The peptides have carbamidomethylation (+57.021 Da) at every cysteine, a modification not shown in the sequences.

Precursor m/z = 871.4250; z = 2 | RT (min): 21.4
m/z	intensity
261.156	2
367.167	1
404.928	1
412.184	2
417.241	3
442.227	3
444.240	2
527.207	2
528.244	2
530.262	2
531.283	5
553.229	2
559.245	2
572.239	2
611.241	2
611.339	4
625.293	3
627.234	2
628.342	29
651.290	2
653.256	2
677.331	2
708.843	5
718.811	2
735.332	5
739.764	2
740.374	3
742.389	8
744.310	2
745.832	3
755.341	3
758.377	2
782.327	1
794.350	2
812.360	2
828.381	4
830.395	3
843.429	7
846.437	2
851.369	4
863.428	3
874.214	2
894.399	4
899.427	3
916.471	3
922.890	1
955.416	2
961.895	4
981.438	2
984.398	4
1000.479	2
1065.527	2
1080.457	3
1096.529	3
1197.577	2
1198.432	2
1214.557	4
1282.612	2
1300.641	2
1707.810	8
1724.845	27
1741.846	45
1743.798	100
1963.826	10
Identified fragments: {"y2": 261.156, "y4": 417.241, "y5": 531.283, "y6": 628.342, "y7": 742.389, "y8": 843.429, "y13": 1300.641, "b4": 442.227, "b8": 828.381, "b9": 899.427, "b10": 1000.479, "y13-H2O": 1282.612, "b6-H2O": 625.293, "parent": 1741.846}
Possible sequences: {"LDVNSNNAATNPNGVNK": "99%"}
Elemental formula: C70H116N24O28; Calculated mass: 1740.8391 Da; Error: -2.1 ppm; Explained intensity: 32%; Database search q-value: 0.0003; Protein: Outer membrane protein beta-barrel domain-containing protein (Fjoh_1311, A5FKD0); Residues: 266-282; Species: Flavobacterium johnsoniae; Order not fixed by the main ion series: L1-N4, S5-A8, G14-V15, N16-K17

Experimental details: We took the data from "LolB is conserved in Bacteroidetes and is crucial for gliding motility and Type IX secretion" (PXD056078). Sample species: Flavobacterium johnsoniae. Protein digestion was performed with trypsin. The peptides were measured on timsTOF Pro.